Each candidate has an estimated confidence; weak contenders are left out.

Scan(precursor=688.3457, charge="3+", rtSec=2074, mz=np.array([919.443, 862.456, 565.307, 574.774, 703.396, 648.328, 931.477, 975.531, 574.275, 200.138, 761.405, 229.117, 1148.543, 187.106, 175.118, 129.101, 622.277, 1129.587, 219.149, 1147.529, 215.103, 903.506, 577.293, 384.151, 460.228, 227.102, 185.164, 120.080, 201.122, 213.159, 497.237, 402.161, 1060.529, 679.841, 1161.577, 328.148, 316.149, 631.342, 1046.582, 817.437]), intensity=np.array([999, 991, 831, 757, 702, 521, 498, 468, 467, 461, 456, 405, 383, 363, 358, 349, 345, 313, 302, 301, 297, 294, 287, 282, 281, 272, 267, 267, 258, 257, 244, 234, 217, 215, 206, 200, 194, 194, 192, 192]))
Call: VLSTLTGDQQTPSIADSSSR (90%)
Modified residues: none
Precursor error: -1.2 ppm
Bond coverage: 5 of 19
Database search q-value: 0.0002
From protein: Gamma tubulin complex component protein N-terminal domain-containing protein (gip-1, Q8ITY3)
Location: 137-156
Taxon: Caenorhabditis elegans
Precursor neutral mass: 2062.015 Da
Residues the ladder does not order: V1-L2, S3-Q9, Q10-T11, P12-I14, A15-S19
Explained peaks:
ion	m/z
y1	175.118
a2	185.164
b2	213.159
internal TGDQ	402.161
y9++	460.228
y11++	574.774
y6	622.277
y9	919.443
y11	1148.543

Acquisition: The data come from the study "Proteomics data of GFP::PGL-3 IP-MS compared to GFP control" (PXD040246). The material is from Caenorhabditis elegans. The sample: material: embryos; treatment: heat stress (26 °C); extract: GFP-Trap immunoprecipitation. The protein sample was treated with trypsin for digestion. Run on Orbitrap Exploris 480, fragmented with HCD.